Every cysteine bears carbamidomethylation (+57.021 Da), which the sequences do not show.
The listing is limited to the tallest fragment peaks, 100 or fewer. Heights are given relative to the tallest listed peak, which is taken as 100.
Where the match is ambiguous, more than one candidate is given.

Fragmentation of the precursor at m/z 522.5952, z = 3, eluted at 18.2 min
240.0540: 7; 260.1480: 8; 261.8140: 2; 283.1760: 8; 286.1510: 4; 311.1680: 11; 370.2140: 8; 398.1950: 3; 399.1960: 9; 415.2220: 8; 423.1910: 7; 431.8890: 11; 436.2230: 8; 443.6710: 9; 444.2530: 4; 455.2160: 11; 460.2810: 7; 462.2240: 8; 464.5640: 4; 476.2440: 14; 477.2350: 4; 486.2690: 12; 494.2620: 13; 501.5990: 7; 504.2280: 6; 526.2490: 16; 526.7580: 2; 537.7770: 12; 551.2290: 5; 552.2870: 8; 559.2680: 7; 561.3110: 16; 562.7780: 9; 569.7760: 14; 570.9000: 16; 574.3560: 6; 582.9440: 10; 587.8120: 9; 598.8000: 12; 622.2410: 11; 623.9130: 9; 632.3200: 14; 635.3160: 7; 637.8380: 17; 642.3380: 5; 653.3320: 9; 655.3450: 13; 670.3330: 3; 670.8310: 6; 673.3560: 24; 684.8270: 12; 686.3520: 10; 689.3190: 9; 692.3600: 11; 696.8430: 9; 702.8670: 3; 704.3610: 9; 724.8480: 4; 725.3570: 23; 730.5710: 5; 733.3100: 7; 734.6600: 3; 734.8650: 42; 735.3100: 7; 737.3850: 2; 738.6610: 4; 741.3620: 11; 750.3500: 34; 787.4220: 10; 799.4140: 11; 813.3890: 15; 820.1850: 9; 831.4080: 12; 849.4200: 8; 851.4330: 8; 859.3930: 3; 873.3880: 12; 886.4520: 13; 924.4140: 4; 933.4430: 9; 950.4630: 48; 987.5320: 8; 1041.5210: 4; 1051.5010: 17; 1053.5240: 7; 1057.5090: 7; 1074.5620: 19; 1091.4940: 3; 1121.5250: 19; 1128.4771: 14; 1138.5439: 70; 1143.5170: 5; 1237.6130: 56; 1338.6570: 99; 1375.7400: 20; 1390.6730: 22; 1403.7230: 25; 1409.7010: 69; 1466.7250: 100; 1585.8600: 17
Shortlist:
1. VGATVSTTVDM(ox)ANRK [99%]
Theoretical neutral mass: 1564.7879 Da
Mass error: -15.4 ppm
Backbone bonds with an ion: 8 of 14
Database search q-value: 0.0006
Measured neutral mass: 1564.764 Da
Order not shown by the fragments: S6-T7, D10-K15
Ion assignments:
ion	m/z
b4-H2O	311.1680
y10-CH4SO^2	537.7770
y10^2	569.7760
y6-CH4SO	686.3520
y13-NH3^2	696.8430
y14-NH3^2	725.3570
y6	750.3500
y7-H2O	831.4080
y7	849.4200
y8-NH3	933.4430
y8	950.4630
y10-NH3	1121.5250
y10	1138.5439
y11	1237.6130
y12	1338.6570
y13	1409.7010
y14	1466.7250

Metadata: The protease used was trypsin. These spectra were measured on timsTOF Pro.